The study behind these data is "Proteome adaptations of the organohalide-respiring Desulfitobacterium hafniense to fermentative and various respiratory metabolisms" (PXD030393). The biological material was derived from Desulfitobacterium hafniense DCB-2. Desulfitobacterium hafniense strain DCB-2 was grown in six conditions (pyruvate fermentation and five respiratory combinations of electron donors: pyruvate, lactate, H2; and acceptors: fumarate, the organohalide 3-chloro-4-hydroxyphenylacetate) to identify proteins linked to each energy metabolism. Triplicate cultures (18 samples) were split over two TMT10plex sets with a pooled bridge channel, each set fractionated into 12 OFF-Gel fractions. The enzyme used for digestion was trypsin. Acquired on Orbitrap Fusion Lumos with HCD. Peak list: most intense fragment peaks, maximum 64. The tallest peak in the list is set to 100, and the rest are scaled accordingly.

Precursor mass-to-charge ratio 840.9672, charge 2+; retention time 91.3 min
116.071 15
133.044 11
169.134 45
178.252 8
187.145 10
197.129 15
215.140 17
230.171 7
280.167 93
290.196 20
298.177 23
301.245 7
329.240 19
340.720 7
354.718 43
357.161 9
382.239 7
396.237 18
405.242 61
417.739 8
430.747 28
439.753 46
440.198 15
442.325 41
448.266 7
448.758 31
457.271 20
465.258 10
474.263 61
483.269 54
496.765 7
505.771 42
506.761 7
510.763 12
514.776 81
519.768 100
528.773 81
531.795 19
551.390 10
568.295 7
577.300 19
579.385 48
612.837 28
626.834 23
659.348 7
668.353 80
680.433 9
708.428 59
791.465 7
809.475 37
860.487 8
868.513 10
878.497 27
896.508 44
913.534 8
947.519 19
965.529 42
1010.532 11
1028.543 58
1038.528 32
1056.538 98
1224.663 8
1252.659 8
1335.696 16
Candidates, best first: {"[TMT6plex]-VLHETSC[Carbamidomethyl]PVTIVP": 0.99}
Modified residues: a TMT 6/10/11-plex tag on the N-terminus and carbamidomethylation on C7; Molecular formula: C72[13C]4H126N17[15N]O22S; Calculated mass: 1679.9119 Da; Share of listed intensity explained: 61%; Backbone bonds with an ion: 11 of 12; Protein: UspA domain protein (Dhaf_0870, B8FX47)
Peak annotations:
116.071 15 y1
133.044 11 C(cam) immonium
169.134 45 unassigned
178.252 8 unassigned
187.145 10 unassigned
197.129 15 y2-H2O
215.140 17 y2
230.171 7 whole tag
280.167 93 PVT-H2O internal
290.196 20 unassigned
298.177 23 PVT internal
301.245 7 a1
329.240 19 b1
340.720 7 unassigned
354.718 43 unassigned
357.161 9 C[Carbamidomethyl]PV internal
382.239 7 unassigned
396.237 18 unassigned
405.242 61 unassigned
417.739 8 unassigned
430.747 28 unassigned
439.753 46 b6-H2O(2+)
440.198 15 unassigned
442.325 41 b2
448.266 7 unassigned
448.758 31 b6(2+)
457.271 20 unassigned
465.258 10 unassigned
474.263 61 unassigned
483.269 54 unassigned
496.765 7 unassigned
505.771 42 unassigned
506.761 7 unassigned
510.763 12 unassigned
514.776 81 unassigned
519.768 100 b7-H2O(2+)
528.773 81 b7(2+)
531.795 19 unassigned
551.390 10 a3
568.295 7 b8-H2O(2+)
577.300 19 b8(2+)
579.385 48 b3
612.837 28 unassigned
626.834 23 b9(2+)
659.348 7 unassigned
668.353 80 b10-H2O(2+)
680.433 9 a4
708.428 59 b4
791.465 7 b5-H2O
809.475 37 b5
860.487 8 unassigned
868.513 10 a6
878.497 27 b6-H2O
896.508 44 b6
913.534 8 unassigned
947.519 19 unassigned
965.529 42 unassigned
1010.532 11 unassigned
1028.543 58 a7
1038.528 32 b7-H2O
1056.538 98 b7
1224.663 8 a9
1252.659 8 b9
1335.696 16 b10-H2O